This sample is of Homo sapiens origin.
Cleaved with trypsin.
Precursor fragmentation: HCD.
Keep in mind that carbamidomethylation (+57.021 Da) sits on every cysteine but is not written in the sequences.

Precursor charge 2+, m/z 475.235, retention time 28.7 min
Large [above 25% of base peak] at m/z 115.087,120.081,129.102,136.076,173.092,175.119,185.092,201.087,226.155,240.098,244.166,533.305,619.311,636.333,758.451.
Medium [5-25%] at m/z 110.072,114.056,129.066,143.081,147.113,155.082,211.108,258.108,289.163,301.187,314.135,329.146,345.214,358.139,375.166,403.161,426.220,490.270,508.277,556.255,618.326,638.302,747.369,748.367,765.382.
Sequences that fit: {"(ac)-AAEQYTPK": "confident, 99%"}
Modified residues: acetylation on the N-terminus
Elemental formula: C42H64N10O15
Monoisotopic mass: 948.4553 Da
Matched intensity: 48%
Protein: Fatty acid synthase (FASN, P49327)
Taxon: Homo sapiens
Order not shown by the fragments: none
Matched peaks:
  147.113 y(1) +K
  244.166 y(2) +P
  345.214 y(3) +T
  508.277 y(4) +Y
  636.333 y(5) +Q
  765.382 y(6) +E
  114.056 b(1) +(ac)-A
  185.092 b(2) +A
  314.135 b(3) +E
  129.102 y(1)-H2O
  226.155 y(2)-H2O
  490.270 y(4)-H2O
  618.326 y(5)-H2O
  619.311 y(5)-NH3
  747.369 y(6)-H2O
  329.146 int. AEQ
  136.076 imm. Y